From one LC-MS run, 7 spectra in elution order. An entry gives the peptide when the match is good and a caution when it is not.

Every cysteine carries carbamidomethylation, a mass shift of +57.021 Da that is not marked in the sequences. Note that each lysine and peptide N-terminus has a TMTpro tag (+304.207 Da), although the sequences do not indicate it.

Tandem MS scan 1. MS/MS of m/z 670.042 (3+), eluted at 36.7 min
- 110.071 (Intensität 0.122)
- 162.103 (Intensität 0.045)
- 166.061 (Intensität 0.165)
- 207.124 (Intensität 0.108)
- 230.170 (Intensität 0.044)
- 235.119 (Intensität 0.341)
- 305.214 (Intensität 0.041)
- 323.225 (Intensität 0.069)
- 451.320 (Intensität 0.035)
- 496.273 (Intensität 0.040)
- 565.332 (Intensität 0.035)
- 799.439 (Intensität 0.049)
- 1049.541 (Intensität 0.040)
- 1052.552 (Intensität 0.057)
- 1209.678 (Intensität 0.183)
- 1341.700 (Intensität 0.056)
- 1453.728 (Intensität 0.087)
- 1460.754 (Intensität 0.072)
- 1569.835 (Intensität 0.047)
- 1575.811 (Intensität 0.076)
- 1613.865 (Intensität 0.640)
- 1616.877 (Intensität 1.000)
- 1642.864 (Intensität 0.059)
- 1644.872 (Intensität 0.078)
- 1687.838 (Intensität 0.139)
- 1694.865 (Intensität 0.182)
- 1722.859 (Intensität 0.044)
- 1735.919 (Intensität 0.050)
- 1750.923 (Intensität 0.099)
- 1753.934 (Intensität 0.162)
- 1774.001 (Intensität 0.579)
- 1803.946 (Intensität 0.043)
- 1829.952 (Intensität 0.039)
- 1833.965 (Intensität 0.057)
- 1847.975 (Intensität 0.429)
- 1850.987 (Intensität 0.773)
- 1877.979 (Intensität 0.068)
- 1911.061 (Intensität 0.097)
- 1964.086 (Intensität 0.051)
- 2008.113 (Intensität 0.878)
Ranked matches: unknown

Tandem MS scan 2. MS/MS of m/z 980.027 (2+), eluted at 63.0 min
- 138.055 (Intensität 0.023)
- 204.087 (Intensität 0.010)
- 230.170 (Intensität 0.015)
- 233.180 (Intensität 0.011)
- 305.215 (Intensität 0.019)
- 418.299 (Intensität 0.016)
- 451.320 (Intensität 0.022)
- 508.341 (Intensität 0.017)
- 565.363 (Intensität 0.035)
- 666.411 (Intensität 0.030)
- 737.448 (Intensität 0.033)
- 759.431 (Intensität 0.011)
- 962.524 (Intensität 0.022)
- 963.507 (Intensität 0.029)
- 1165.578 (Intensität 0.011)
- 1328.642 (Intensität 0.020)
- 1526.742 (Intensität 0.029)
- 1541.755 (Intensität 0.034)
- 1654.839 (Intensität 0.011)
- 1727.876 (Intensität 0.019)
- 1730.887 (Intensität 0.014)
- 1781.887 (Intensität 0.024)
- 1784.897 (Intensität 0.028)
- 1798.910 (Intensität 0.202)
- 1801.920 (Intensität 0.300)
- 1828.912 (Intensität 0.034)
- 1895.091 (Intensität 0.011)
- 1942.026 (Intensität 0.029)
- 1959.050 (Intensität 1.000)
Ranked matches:
1. INVYYNEATGGK and a sodium ion in place of a proton (+21.982 Da), position not fixed by the fragments (tentative, 40%)
Marked peaks:
305.215	tag ion
418.299	b1
451.320	y1
508.341	y2
565.363	y3
666.411	y4
737.448	y5
1165.578	y8
1328.642	y9
1541.755	y11
1959.050	precursor

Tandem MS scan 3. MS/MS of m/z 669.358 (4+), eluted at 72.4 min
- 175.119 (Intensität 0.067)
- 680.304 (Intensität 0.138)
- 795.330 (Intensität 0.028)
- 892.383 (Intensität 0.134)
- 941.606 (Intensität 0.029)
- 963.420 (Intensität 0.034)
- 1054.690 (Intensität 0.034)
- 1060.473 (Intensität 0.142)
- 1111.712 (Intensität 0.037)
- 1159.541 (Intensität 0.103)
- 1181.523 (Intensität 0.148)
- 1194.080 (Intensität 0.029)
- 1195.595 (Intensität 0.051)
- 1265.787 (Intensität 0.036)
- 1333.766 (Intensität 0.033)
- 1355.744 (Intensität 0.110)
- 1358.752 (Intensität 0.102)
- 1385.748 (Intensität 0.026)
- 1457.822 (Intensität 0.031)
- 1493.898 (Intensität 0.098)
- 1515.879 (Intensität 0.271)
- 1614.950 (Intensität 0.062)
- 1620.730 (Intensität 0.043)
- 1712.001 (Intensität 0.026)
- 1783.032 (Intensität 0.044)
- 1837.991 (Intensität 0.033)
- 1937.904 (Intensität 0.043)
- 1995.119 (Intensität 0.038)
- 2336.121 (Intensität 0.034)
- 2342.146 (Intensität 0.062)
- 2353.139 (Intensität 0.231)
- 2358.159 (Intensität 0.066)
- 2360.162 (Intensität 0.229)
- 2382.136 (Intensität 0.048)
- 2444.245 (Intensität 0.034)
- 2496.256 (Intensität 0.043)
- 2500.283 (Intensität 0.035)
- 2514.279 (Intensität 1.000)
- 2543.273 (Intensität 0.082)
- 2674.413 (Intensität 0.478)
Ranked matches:
1. KGFIGPGIDVPAPDMSTGER plus a sodium ion in place of a proton (+21.982 Da), site not determined (fairly confident, 90%)
Marked peaks:
175.119	y1
680.304	y6
795.330	y7
892.383	y8
941.606	b3
963.420	y9
1054.690	b4
1060.473	y10
1111.712	b5
1159.541	y11
1265.787	b7
1515.879	b9
1614.950	b10
1620.730	y16
1712.001	b11
1783.032	b12
1937.904	y19
1995.119	b14
2500.283	b19
2674.413	precursor

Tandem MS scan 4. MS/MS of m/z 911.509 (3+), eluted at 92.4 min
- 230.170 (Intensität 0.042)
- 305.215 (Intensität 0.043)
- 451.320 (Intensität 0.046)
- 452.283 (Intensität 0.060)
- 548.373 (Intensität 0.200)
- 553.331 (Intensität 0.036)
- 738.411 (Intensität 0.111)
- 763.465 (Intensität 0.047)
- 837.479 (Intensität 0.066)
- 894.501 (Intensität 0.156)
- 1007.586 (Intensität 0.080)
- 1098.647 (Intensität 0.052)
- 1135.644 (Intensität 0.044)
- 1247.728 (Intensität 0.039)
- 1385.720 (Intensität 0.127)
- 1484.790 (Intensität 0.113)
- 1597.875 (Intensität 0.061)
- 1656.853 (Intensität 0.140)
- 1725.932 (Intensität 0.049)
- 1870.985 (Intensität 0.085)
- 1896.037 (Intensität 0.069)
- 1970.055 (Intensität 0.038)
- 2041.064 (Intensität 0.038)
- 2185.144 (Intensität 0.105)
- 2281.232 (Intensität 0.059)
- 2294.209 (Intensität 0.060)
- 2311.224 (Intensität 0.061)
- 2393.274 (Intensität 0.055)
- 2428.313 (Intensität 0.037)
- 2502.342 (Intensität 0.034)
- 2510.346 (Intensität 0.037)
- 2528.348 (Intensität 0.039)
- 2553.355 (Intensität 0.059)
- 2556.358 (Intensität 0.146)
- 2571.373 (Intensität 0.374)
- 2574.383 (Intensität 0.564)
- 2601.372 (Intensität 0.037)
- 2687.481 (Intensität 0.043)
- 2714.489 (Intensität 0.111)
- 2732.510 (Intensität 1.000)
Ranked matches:
1. FTANVGIQIVGDDLTVTNPK and a sodium ion in place of a proton (+21.982 Da), position not fixed by the fragments (fairly confident, 90%)
Marked peaks:
305.215	tag ion
451.320	y1
452.283	b1
548.373	y2
553.331	b2
738.411	b4
763.465	y4
837.479	b5
894.501	b6
1007.586	b7
1135.644	b8
1385.720	y10
1484.790	y11
1597.875	y12
1656.853	b13
1725.932	y13
1870.985	b15
1896.037	y15
1970.055	b16
2185.144	b18
2281.232	y19
2732.510	precursor

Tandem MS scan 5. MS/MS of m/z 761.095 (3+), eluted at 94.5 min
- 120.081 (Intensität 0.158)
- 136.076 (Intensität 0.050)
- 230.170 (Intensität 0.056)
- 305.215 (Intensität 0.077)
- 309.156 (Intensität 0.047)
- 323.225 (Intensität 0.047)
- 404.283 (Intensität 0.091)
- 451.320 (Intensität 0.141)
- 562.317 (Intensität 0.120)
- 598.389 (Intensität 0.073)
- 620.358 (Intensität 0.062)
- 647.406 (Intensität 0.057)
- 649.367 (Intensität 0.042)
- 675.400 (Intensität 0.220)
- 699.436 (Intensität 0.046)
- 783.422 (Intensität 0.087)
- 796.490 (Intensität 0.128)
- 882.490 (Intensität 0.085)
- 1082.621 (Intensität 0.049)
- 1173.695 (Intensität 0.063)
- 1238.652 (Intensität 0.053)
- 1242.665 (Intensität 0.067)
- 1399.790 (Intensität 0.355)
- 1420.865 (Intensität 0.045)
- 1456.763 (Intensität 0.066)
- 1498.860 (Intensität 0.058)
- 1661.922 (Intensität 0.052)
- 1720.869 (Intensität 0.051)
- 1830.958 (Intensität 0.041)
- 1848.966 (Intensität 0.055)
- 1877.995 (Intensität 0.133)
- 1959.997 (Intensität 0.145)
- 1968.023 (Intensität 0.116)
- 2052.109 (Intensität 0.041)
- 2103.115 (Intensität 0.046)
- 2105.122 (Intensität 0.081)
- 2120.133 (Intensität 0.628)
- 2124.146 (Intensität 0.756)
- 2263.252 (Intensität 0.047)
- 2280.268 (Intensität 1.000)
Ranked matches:
1. VSEYVPEIVNFVQK plus a sodium ion in place of a proton (+21.982 Da), site not determined (tentative, 40%)
Marked peaks:
120.081	imm(F)
136.076	imm(Y)
305.215	tag ion
404.283	b1
451.320	y1
620.358	b3
783.422	b4
882.490	b5
1399.790	y9
1456.763	b10
1498.860	y10
1661.922	y11
1830.958	b13
1877.995	y13

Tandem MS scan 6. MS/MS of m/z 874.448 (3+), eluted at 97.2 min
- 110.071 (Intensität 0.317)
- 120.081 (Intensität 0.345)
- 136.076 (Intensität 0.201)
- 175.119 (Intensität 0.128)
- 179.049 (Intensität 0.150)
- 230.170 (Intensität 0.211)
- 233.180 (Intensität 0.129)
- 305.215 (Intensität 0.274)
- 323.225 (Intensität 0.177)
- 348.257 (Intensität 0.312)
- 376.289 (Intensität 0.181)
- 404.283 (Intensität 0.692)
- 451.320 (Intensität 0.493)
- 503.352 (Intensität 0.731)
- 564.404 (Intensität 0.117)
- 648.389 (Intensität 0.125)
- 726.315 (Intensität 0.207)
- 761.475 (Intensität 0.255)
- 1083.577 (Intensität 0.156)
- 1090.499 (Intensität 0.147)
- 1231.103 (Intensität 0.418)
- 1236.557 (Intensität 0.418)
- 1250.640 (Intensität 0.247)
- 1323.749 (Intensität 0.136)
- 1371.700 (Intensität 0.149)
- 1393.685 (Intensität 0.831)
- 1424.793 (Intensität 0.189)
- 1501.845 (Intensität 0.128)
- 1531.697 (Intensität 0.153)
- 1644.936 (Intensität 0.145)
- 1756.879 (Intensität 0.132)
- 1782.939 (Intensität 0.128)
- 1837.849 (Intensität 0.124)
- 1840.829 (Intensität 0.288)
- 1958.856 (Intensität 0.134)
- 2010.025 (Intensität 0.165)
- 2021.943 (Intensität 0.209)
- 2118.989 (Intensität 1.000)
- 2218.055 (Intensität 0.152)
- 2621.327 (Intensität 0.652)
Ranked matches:
1. VVPPSPMTDPTMLTDMMK with a sodium ion in place of a proton (+21.982 Da); the site is not settled (tentative, 40%)
Marked peaks:
305.215	tag ion
376.289	a1
404.283	b1
451.320	y1
503.352	b2
1250.640	b9
1371.700	y9
1837.849	y13
2021.943	y15
2118.989	y16
2218.055	y17
2621.327	precursor

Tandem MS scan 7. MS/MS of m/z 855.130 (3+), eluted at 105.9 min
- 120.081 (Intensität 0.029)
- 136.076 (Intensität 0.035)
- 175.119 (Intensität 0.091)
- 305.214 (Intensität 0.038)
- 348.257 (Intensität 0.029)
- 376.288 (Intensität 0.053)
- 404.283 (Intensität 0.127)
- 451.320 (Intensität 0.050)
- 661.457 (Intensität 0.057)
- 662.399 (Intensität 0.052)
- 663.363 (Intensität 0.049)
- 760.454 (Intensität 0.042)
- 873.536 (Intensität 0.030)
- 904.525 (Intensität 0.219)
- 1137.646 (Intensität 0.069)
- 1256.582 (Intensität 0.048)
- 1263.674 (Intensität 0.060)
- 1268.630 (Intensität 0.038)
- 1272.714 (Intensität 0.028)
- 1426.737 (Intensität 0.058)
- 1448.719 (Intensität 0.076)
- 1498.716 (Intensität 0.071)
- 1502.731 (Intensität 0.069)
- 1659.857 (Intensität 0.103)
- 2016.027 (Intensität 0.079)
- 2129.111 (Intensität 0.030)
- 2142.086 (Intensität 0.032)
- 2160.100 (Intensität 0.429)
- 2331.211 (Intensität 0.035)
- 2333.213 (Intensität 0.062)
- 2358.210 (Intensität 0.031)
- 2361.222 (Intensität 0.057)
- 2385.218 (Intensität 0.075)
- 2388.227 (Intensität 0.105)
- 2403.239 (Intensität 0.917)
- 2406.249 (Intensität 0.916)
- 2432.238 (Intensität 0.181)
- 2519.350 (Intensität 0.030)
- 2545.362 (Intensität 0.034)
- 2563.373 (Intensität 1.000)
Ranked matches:
1. VPTTGIIEYPFDLENIIFR + a sodium ion in place of a proton (+21.982 Da) (site open) (fairly confident, 90%)
Marked peaks:
120.081	imm(F)
136.076	imm(Y)
175.119	y1
305.214	tag ion
376.288	a1
404.283	b1
662.399	y5
760.454	b5
873.536	b6
904.525	y7
1137.646	b8
1263.674	y10
1426.737	y11
1659.857	b12
2016.027	b15
2129.111	b16
2142.086	y18-H2O
2160.100	y18
2563.373	precursor

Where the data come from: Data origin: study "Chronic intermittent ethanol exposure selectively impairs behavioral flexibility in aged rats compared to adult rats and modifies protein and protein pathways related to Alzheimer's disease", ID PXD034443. This one is from Rattus norvegicus. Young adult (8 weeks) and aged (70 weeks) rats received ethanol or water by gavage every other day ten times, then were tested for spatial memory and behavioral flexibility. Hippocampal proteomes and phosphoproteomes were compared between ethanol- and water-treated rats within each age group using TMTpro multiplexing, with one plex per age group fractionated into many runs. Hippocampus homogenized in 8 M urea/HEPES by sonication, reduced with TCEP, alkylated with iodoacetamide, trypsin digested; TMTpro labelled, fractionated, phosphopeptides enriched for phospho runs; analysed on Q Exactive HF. The sample: material: hippocampus; time: aged (70 weeks old at start); tmt mix: ethanol gavage and water gavage rats; fraction: 9. Protein digestion was performed with trypsin. Measured on Q Exactive HF.